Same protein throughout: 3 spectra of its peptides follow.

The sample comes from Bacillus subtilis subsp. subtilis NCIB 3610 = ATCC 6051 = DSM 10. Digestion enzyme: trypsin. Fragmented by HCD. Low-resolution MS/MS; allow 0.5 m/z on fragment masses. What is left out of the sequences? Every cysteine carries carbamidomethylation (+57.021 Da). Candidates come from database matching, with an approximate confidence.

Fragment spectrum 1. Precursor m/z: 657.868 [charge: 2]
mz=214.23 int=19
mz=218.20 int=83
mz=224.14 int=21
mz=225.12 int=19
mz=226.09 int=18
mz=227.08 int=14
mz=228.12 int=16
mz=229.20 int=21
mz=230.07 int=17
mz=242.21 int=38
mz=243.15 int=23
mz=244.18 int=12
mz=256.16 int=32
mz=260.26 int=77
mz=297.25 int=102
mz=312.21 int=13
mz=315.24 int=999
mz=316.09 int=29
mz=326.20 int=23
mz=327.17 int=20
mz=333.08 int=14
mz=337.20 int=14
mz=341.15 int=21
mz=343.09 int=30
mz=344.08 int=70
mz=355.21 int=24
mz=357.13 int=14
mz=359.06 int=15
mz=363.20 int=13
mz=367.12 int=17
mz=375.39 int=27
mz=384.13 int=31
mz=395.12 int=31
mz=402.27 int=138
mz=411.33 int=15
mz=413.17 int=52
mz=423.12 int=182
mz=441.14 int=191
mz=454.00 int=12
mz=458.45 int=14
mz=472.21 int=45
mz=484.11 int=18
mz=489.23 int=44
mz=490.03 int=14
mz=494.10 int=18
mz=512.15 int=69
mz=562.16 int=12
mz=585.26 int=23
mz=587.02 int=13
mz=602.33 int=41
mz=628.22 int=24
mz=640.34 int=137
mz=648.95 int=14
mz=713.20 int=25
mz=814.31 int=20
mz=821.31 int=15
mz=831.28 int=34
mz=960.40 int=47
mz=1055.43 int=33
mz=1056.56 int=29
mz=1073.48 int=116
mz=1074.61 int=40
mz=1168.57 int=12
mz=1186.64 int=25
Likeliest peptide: KIIENDINDLK
Match probability: 99%
Other contenders: none found
Labelled peaks: 224.14 [b2-H2O]; 260.26 [y2]; 355.21 [b3]; 472.21 [y4-NH3]; 489.23 [y4]; 490.03 [y4 isotope]; 602.33 [y5]; 713.20 [b6]; 814.31 [y7-NH3]; 831.28 [y7]; 960.40 [y8]; 1073.48 [y9]; 1074.61 [y9 isotope]; 1186.64 [y10]

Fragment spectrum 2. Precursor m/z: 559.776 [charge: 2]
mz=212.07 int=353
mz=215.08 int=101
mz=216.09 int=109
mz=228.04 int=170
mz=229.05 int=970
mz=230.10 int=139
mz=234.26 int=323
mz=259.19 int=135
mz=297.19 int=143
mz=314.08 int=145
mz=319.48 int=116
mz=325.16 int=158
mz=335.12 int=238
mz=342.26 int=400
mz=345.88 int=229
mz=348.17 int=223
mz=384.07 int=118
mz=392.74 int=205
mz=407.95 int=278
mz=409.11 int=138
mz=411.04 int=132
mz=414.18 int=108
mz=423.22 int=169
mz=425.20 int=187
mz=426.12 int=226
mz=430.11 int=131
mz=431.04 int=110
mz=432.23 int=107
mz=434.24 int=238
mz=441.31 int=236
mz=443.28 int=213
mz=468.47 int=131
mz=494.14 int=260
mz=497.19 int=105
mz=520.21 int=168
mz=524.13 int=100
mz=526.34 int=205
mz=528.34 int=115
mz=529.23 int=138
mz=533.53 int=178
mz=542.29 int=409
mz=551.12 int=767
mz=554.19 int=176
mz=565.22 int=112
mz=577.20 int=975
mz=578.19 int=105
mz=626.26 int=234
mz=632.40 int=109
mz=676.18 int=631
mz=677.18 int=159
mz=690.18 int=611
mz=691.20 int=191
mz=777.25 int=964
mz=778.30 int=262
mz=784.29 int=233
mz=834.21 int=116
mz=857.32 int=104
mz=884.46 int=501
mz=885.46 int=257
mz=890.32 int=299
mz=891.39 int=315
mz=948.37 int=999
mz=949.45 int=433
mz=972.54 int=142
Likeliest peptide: NNLTVGGDNSK
Match probability: 99%
Other contenders: none found
Labelled peaks: 212.07 [b2-NH3]; 216.09 [y2-H2O]; 229.05 [b2]; 234.26 [y2]; 314.08 [a3]; 325.16 [b3-NH3]; 342.26 [b3]; 348.17 [y3]; 425.20 [b4-H2O]; 426.12 [b4-NH3]; 443.28 [b4]; 520.21 [y5]; 542.29 [b5]; 551.12 [precursor-H2O++]; 577.20 [y6]; 578.19 [y6 isotope]; 676.18 [y7]; 677.18 [y7 isotope]; 777.25 [y8]; 778.30 [y8 isotope]; 890.32 [y9]; 972.54 [b10]

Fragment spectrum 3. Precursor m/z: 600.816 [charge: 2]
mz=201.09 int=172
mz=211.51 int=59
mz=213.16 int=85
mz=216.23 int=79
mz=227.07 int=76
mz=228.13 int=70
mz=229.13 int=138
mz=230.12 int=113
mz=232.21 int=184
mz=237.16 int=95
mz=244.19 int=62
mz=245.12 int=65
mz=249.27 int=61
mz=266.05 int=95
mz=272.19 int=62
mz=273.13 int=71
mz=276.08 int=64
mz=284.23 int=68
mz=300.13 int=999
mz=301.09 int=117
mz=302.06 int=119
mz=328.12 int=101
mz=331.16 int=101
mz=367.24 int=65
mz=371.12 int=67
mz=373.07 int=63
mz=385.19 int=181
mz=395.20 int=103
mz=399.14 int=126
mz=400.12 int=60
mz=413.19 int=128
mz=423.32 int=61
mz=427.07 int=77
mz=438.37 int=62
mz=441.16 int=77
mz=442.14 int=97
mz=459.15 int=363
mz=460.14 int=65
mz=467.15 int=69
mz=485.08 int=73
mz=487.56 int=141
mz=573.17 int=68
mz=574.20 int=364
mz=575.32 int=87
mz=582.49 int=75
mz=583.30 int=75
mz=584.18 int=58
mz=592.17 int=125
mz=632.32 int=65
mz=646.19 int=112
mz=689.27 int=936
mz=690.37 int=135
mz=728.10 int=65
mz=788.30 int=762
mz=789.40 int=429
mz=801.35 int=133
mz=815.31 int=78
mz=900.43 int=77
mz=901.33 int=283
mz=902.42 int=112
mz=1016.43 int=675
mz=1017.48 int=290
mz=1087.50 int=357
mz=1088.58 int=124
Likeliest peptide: IADLVDDQVGR
Match probability: 99%
Other contenders: none found
Labelled peaks: 232.21 [y2]; 272.19 [a3]; 300.13 [b3]; 331.16 [y3]; 385.19 [a4]; 395.20 [b4-H2O]; 413.19 [b4]; 441.16 [y4-H2O]; 442.14 [y4-NH3 or y8-H2O++]; 459.15 [y4]; 460.14 [y4 isotope]; 574.20 [y5]; 575.32 [y5 isotope]; 689.27 [y6]; 690.37 [y6 isotope]; 788.30 [y7]; 789.40 [y7 isotope]; 901.33 [y8]; 902.42 [y8 isotope]; 1016.43 [y9]; 1017.48 [y9 isotope]; 1087.50 [y10]; 1088.58 [y10 isotope]

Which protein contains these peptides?
Putative ATP-dependent helicase YeeB (yeeB, O34469).

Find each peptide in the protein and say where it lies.
NNLTVGGDNSK (102-112), IADLVDDQVGR (304-314), KIIENDINDLK (454-464).

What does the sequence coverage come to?
They cover 33 of 599 residues (6%).